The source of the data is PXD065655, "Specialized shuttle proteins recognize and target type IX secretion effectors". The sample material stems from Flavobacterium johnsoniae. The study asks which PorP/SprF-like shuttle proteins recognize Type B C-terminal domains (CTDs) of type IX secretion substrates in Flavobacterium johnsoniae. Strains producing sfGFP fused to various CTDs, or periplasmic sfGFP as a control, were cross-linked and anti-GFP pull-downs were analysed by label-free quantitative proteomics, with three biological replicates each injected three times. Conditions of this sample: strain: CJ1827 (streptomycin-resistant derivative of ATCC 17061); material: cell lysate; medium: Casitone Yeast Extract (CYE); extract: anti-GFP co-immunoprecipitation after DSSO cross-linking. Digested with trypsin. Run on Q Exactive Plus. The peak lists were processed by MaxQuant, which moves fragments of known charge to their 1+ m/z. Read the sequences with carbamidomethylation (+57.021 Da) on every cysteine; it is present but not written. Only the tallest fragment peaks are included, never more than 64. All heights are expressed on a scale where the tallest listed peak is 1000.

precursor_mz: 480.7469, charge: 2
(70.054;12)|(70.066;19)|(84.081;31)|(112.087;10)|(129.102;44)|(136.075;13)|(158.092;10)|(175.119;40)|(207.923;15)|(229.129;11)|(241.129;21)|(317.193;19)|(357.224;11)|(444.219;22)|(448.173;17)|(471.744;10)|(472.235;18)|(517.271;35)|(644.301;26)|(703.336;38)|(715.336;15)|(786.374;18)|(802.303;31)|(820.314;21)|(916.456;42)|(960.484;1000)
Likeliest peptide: TRADAEAAR (0.99)
Modifications: none | Elemental formula: C37H65N15O15 | Theoretical neutral mass: 959.4785 Da | Precursor mass error: +0.8 ppm | Intensity explained: 83% | Backbone bonds with an ion: 5 of 8 | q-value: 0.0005 | Protein: Protein involved in gliding motility SprD (SAMN05444388_108159, A0A1M5RII7) | Residues: 596-604 | Taxon: Flavobacterium johnsoniae | Neutral mass: 959.479 Da | Order not fixed by the main ion series: T1-R2, A3-D4, A5-E6
Interpreted peaks: 112.09 immonium R-NH3, 158.09 y1-NH3+, 175.12 y1+, 229.13 y2-NH3+, 241.13 b2-NH3+, 317.19 y3+, 444.22 b4+, 471.74 precursor-H2O++, 472.24 precursor-NH3++, 517.27 y5+, 644.30 b6+, 703.34 y7+, 715.34 b7+, 786.37 b8+, 960.48 precursor+